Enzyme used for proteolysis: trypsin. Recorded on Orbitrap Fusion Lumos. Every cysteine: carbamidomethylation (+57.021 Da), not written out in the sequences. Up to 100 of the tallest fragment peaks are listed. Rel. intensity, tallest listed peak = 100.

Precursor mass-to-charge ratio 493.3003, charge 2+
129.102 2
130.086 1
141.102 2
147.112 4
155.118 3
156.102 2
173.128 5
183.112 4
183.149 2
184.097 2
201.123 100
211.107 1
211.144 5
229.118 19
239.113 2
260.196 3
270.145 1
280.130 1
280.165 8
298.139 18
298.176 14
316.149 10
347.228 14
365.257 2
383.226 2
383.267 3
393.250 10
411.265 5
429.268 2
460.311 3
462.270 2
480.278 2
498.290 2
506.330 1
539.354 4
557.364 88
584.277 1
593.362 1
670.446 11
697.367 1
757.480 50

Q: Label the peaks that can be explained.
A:
147.112 y1 +K
260.196 y2 +I
347.228 y3 +S
460.311 y4 +L
557.364 y5 +P
670.446 y6 +I
757.480 y7 +S
229.118 b2 +DL
316.149 b3 +S
129.102 y1-H2O
130.086 y1-NH3
539.354 y5-H2O
211.107 b2-H2O
298.139 b3-H2O
201.123 a2
183.149 int. IP-CO
211.144 int. IP
280.165 int. SIP-H2O
298.176 int. SIP

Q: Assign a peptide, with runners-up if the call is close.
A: DLSIPLSIK - firm, 99%

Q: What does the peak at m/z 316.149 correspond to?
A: m/z 316.149 represents b3, namely the first 3 residues (DLS), charge 1+.

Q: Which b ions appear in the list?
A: b2 and b3.

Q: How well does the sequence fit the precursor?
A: theoretical_mz=493.3001; error=+0.5 ppm.

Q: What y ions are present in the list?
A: y1, y2, y3, y4, y5, y6 and y7.